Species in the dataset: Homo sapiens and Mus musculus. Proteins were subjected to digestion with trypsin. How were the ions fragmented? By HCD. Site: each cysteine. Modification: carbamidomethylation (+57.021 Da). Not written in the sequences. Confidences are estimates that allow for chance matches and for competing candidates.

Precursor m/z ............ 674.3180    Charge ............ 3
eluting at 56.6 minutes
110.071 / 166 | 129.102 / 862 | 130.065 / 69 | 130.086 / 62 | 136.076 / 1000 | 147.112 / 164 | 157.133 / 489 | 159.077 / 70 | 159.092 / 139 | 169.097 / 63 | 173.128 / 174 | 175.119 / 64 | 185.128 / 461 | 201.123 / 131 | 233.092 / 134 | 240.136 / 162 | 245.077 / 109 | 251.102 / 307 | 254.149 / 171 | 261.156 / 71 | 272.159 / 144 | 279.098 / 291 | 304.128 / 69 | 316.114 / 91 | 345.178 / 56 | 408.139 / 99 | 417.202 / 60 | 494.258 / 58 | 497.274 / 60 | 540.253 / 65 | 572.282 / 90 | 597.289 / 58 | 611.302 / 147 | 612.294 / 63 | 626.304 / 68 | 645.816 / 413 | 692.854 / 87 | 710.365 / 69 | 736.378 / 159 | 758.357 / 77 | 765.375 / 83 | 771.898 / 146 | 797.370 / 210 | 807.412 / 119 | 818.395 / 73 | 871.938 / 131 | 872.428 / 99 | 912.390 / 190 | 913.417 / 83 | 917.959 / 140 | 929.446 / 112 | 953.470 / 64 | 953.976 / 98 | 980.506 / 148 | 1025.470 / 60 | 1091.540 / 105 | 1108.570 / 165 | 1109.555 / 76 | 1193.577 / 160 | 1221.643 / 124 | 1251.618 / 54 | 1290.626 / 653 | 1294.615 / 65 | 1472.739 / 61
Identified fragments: 147.112 y1, 261.156 y2, 765.375 y6, 980.506 y8, 1108.570 y9, 1221.643 y10, 692.854 y11++, 736.378 y12++, 771.898 y13++, 807.412 y14++, 871.938 y15++, 929.446 y16++, 279.098 b2, 408.139 b3, 129.102 y1-H2O, 130.086 y1-NH3, 1091.540 y9-NH3, 251.102 a2, 316.114 DEA internal, 136.076 Imm-Y
Matches:
#1 YDEAASYIQSKFEDLNK (almost certain)
Modifications: none | Molecular formula: C90H133N21O32 | Explained intensity: 42% | Backbone bonds with an ion: 12 of 16 | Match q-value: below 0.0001 | Precursor neutral mass: 2019.932 Da